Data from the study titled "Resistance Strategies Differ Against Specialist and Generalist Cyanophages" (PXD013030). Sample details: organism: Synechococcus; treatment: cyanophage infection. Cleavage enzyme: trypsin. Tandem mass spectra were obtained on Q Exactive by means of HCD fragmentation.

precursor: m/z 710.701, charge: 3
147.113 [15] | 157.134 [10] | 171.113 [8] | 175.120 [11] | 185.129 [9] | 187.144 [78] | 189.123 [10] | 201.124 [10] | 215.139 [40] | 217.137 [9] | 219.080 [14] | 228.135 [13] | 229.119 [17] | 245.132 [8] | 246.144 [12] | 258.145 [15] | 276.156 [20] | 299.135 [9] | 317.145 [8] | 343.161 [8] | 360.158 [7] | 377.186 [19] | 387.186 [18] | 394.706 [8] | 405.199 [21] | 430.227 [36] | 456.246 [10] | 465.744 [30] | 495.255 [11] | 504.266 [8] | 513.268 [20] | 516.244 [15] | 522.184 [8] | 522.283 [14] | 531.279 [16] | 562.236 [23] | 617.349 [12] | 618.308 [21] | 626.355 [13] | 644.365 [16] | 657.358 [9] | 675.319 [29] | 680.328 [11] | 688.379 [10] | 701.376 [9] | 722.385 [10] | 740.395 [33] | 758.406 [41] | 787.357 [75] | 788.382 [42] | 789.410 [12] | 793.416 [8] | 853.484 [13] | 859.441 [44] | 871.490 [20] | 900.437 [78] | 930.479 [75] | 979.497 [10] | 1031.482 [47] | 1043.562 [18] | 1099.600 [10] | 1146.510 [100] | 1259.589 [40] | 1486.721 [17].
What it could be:
* TLASSAIGGILDM[+15.9949]IH[+15.9949]NVEEK [likely, 75%]
* anything else [long shot, 25%]
Peak identities:
147.113 [15] [y1] | 157.134 [10] [int(LA-CO)] | 171.113 [8] [int(IG)] | 175.120 [11] [none] | 185.129 [9] [int(LA)] | 187.144 [78] [a2] | 189.123 [10] [none] | 201.124 [10] [int(LD-CO)] | 215.139 [40] [b2] | 217.137 [9] [none] | 219.080 [14] [none] | 228.135 [13] [int(IGG)] | 229.119 [17] [int(LD)] | 245.132 [8] [none] | 246.144 [12] [none] | 258.145 [15] [y2-H2O] | 276.156 [20] [y2] | 299.135 [9] [none] | 317.145 [8] [int(ASSA)] | 343.161 [8] [int(NVE)] | 360.158 [7] [none] | 377.186 [19] [none] | 387.186 [18] [y3-H2O] | 394.706 [8] [none] | 405.199 [21] [y3] | 430.227 [36] [none] | 456.246 [10] [none] | 465.744 [30] [none] | 495.255 [11] [none] | 504.266 [8] [y4] | 513.268 [20] [b6-H2O] | 516.244 [15] [y8²⁺] | 522.184 [8] [none] | 522.283 [14] [none] | 531.279 [16] [b6] | 562.236 [23] [none] | 617.349 [12] [none] | 618.308 [21] [y5] | 626.355 [13] [b7-H2O] | 644.365 [16] [b7] | 657.358 [9] [none] | 675.319 [29] [none] | 680.328 [11] [none] | 688.379 [10] [none] | 701.376 [9] [b8] | 722.385 [10] [none] | 740.395 [33] [b9-H2O] | 758.406 [41] [b9] | 787.357 [75] [none] | 788.382 [42] [none] | 789.410 [12] [none] | 793.416 [8] [none] | 853.484 [13] [b10-H2O] | 859.441 [44] [none] | 871.490 [20] [b10] | 900.437 [78] [none] | 930.479 [75] [none] | 979.497 [10] [none] | 1031.482 [47] [y8] | 1043.562 [18] [none] | 1099.600 [10] [b12] | 1146.510 [100] [y9] | 1259.589 [40] [y10] | 1486.721 [17] [y13].